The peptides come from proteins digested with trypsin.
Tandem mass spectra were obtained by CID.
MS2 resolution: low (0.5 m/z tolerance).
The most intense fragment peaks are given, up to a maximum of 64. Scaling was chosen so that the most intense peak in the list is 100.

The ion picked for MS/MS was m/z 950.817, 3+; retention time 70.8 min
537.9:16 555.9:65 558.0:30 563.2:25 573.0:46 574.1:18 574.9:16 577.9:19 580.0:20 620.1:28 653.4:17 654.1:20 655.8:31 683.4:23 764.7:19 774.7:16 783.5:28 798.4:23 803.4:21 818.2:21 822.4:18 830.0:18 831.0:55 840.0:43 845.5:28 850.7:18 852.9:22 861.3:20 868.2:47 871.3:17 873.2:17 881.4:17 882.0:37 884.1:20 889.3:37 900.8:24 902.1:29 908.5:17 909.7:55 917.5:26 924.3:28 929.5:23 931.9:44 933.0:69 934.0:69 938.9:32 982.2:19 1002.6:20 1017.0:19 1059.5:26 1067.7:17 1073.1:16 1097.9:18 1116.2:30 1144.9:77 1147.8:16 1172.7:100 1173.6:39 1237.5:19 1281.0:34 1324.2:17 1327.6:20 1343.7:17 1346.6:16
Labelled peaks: 563.2 [y6], 620.1 [y7], 818.2 [y9], 889.3 [y10], 1172.7 [y13], 683.4 [b15++], 783.5 [b17++], 840.0 [b18++], 931.9 [b20++], 1017.0 [b22++], 1116.2 [b24++], 1144.9 [b25++], 1237.5 [b27++], 1281.0 [b28++], 1324.2 [b29++], 871.3 [y10-H2O], 831.0 [b18-H2O++], 1343.7 [b30-H2O++], 1173.6 [y13 13C]
Top candidate: TVLGDHGGGAGGSLWEALPSVAVVGGQSSGK
Reliability: 0.90
Cleavages seen: 11 of 30
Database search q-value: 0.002
Observed mass: 2849.429 Da
Termini: one end was not made by the enzyme